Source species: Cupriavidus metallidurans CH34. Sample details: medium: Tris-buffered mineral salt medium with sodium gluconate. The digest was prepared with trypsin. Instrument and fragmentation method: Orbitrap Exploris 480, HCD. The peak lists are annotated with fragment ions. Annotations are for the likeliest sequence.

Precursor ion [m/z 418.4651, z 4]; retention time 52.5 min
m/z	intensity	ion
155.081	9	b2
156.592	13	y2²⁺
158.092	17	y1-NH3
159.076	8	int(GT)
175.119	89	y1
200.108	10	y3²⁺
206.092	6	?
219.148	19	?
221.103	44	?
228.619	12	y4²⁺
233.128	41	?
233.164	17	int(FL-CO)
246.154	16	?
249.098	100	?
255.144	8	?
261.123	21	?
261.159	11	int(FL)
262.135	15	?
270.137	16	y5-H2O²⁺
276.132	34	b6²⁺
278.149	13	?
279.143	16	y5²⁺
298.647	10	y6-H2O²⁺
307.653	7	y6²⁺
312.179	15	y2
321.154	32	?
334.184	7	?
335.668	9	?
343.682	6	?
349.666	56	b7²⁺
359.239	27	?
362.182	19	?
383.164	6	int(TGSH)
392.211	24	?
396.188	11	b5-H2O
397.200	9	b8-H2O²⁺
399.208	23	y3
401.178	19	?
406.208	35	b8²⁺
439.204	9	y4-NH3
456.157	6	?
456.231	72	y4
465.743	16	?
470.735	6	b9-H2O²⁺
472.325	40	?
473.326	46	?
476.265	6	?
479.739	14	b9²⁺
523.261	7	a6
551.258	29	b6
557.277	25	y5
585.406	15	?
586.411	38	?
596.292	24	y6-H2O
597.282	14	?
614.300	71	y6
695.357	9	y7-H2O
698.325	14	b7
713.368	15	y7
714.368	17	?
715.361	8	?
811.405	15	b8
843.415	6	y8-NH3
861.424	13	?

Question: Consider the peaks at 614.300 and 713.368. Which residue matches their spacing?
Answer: Delta = 99.068; match: valine (V) (residue mass 99.068).

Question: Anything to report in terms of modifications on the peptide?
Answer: Negative.

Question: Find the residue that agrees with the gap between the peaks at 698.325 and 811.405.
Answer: The gap comes to 113.080. The residue that fits is leucine or isoleucine (L/I), residue mass 113.084.

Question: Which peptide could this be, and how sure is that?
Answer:
1. PGTTGHFLFVGTGSHR 0.99

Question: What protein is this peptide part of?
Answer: ORC1/DEAH AAA+ ATPase domain-containing protein (Rmet_1779, Q1LMG8), residues 179 to 194.

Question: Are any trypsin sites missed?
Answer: Zero missed sites.